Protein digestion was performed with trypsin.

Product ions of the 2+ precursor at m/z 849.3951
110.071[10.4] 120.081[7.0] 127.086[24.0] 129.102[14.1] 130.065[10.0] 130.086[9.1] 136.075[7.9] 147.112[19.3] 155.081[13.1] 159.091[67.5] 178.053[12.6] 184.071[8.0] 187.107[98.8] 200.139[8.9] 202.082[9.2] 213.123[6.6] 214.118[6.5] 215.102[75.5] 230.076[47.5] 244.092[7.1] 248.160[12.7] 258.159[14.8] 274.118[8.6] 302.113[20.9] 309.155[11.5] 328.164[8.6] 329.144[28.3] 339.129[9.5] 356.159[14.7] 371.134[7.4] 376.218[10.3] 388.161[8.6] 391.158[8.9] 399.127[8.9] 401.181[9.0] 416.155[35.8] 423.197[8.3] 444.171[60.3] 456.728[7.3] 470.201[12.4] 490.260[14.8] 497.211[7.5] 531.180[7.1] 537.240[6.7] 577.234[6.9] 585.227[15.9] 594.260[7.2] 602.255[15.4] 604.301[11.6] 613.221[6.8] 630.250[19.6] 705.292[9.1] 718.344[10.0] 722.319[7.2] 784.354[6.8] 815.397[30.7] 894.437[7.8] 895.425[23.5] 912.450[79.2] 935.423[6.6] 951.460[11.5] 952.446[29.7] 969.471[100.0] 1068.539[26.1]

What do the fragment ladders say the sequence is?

The uncharged mass of the precursor at m/z 849.3951 (2+) is 1696.776 Da.

The y series goes from the C-terminus, and its starting value is water plus a proton (19.018):
y1 147.112: +128.094 = K
y2 248.160: +101.048 = T
y(n) 376.218: +128.058 = possibly Q, or A + G (order not shown)
y(n) 490.260: +114.042 = N
y(n) 604.301: +114.041 = N
y(n) 718.344: +114.043 = N
y(n) 815.397: +97.053 = P
y(n) 912.450: +97.053 = P
y(n) 969.471: +57.021 = G
y(n) 1068.539: +99.068 = V
Last y ion to MH+: 629.24 = unidentified residues

b series read N-terminus first; origin at a proton (1.007):
b2 215.102: +214.095 = possibly D + V (order not shown)
b3 329.144: +114.042 = N
b4 444.171: +115.027 = D
b5 630.250: +186.079 = W

From these steps alone: <gap 214.095>NDWVGPPNNN<gap 128.058>TK.

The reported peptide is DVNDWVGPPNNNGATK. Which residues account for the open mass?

The gap of 214.095 is DV, calculated 214.095.
The gap of 128.058 is GA, calculated 128.059.
Its calculated mass is 1696.781 Da, and the precursor gives 1696.776.

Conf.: 99%
Identified fragments: 147.112 is y_1, 248.160 is y_2, 376.218 is y_4, 490.260 is y_5, 604.301 is y_6, 718.344 is y_7, 815.397 is y_8, 912.450 is y_9, 456.728 is y_9^2+, 969.471 is y_10, 1068.539 is y_11, 215.102 is b_2, 329.144 is b_3, 444.171 is b_4, 630.250 is b_5, 129.102 is y_1-H2O, 130.086 is y_1-NH3, 894.437 is y_9-H2O, 895.425 is y_9-NH3, 951.460 is y_10-H2O, 952.446 is y_10-NH3, 613.221 is b_5-NH3, 187.107 is a_2, 602.255 is a_5, 127.086 is int. GP-CO, 155.081 is int. GP, 202.082 is int. ND-CO, 214.118 is int. VN, 230.076 is int. ND, 274.118 is int. DW-CO, 302.113 is int. DW, 309.155 is int. PPN, 401.181 is int. DWV, 416.155 is int. NDW, 423.197 is int. PPNN, 497.211 is int. PNNNG, 537.240 is int. PPNNN, 594.260 is int. PPNNNG, 159.091 is Imm-W